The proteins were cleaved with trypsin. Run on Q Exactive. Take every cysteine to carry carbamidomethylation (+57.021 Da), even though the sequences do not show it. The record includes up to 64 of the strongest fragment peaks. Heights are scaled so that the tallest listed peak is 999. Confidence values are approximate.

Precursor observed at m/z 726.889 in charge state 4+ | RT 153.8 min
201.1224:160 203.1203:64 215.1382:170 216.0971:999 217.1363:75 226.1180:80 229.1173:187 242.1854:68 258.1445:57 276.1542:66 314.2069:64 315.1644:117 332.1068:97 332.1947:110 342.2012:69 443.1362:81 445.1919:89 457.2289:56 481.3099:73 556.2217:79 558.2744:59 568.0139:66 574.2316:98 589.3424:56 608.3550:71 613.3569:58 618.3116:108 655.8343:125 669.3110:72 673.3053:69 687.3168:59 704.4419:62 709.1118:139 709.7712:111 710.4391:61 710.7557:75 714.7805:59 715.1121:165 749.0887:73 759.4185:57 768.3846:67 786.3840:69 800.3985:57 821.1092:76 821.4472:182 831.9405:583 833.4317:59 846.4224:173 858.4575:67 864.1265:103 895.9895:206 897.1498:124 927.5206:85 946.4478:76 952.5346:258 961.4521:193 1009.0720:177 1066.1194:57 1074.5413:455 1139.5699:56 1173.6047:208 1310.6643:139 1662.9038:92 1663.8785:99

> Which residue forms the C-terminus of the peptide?
Lysine [K].

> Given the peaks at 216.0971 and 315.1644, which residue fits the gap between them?
A gap of 99.0673 fits valine (V), residue mass 99.0684.

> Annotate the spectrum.
mz,ion
216.0971,b2+
831.9405,y15++
1074.5413,y9+
952.5346,y17++
1173.6047,y10+
895.9895,y16++
961.4521,y8+
229.1173,VE internal
821.4472,y22+++ M+1
1009.0720,y18++
846.4224,y7+
201.1224,VE-CO internal
1310.6643,y11+
655.8343,y11++
897.1498,y24+++
315.1644,b3+
618.3116,y5+
864.1265,y23+++
332.1068,TDD internal
445.1919,y4-NH3+
821.1092,y22+++
710.7557,y19+++
749.0887,y20+++
342.2012,DLI internal
242.1854,LK internal
276.1542,y2+
258.1445,y2-H2O+
457.2289,DDLI internal
589.3424,PGVVHV internal

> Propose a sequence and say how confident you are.
1. SQVETDDLILKPGVVHVIDIDRGEEK: 99%

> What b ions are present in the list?
b2 and b3.

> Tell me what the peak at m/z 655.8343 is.
The annotation at m/z 655.8343 is y11++, which stands for the last 11 residues (HVIDIDRGEEK), charge 2+.

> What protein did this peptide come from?
Aquaporin-4 (EGK_09598, A0A8J8YNJ5, Macaca mulatta), residues 285 to 310 (not unique: other genes encoding it, 1).